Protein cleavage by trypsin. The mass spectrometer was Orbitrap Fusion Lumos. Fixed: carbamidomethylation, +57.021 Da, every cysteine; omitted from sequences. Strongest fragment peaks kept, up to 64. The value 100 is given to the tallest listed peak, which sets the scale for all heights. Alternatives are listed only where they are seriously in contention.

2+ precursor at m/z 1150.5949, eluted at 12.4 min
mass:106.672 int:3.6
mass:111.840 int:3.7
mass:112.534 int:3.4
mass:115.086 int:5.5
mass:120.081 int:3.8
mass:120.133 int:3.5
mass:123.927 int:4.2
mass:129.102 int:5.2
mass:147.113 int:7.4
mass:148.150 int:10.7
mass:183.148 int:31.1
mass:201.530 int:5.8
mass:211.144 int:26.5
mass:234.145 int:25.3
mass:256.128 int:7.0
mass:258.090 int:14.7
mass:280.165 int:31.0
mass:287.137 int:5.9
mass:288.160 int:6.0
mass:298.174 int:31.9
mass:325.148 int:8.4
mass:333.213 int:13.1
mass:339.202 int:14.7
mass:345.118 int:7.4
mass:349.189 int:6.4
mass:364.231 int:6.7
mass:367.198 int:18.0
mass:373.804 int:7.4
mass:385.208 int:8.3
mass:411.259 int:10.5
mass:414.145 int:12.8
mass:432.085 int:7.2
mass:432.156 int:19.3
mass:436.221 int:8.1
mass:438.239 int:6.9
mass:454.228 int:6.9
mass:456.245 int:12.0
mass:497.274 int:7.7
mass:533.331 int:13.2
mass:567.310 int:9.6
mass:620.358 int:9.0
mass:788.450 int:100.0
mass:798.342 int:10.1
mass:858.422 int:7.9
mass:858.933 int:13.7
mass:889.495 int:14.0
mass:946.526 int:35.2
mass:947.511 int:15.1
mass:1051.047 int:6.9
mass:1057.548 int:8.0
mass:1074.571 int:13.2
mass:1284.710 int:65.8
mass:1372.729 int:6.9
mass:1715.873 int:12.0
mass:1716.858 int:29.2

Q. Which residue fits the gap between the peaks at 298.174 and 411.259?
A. It works out to 113.085, which fits leucine or isoleucine (L/I) (residue mass 113.084).

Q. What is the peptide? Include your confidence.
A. {"ISPLSSPCSSPLQGTPASSLVSK": "98%"}

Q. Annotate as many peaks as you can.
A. {"129.102": "y1-H2O", "147.113": "y1", "183.148": "internal PL-CO", "211.144": "internal PL", "234.145": "y2", "256.128": "internal GTP", "258.090": "internal PC", "280.165": "b3-H2O", "298.174": "b3", "333.213": "y3", "339.202": "internal PLQ", "385.208": "internal SPLS", "411.259": "b4", "432.156": "internal SSPC", "456.245": "internal PASSL", "497.274": "internal PLQGT", "533.331": "y5", "567.310": "b6-H2O", "620.358": "y6", "788.450": "y8", "858.422": "y17^2+", "889.495": "y9", "946.526": "y10", "1057.548": "y11-NH3", "1074.571": "y11", "1284.710": "y13", "1715.873": "y17"}

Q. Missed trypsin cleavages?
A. No missed sites.